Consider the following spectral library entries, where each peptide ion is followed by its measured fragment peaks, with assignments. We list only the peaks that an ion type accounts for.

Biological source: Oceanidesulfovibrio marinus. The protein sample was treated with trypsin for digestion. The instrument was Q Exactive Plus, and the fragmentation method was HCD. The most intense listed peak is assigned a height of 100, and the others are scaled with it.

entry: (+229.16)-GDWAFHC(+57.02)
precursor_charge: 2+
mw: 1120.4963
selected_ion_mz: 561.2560
x: [110.071,120.081,179.048,230.170,298.096,316.107,402.218,588.296,659.335,778.407,806.403]
abundance: [100,41,13,31,6,29,14,8,36,12,31]
ion: ["immonium H","immonium F","y1","tag ion","y2-H2O","y2","b2","b3","b4","a5","b5"]
Est. probability: 95%

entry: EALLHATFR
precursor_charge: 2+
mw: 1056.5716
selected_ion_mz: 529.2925
x: [102.055,110.071,120.081,158.092,173.092,175.119,183.076,201.087,209.103,251.150,296.160,314.170,316.169,322.188,372.711,423.234,429.252,494.272,520.288,631.330,744.414,857.497]
abundance: [8,73,15,9,29,46,16,82,14,12,12,33,78,9,26,21,10,75,20,100,40,12]
ion: ["a1","immonium H","immonium F","y1-NH3","a2","y1","b2-H2O","b2","internal HA","internal LH","b3-H2O","b3","y5^2","y2","y6^2","y3","y7^2","y4","p-H2O^2","y5","y6","y7"]
Est. probability: 99%

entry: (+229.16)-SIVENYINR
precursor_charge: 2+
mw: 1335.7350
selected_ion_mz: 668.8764
x: [112.087,136.076,158.092,175.119,230.170,272.135,289.161,289.207,317.202,402.289,430.286,529.354,565.307,658.397,659.868,660.364,679.350,772.440,808.396,907.458,935.502,1020.546,1048.591]
abundance: [12,74,14,100,84,53,12,15,50,21,38,34,10,43,33,69,46,60,18,27,51,19,23]
ion: ["immonium R-NH3","immonium Y","y1-NH3","y1","tag ion","y2-NH3","y2","a1","b1","a2","b2","b3","y4","b4","p-H2O^2","p-NH3^2","y5","b5","y6","y7","b6","y8","b7"]
Est. probability: 99%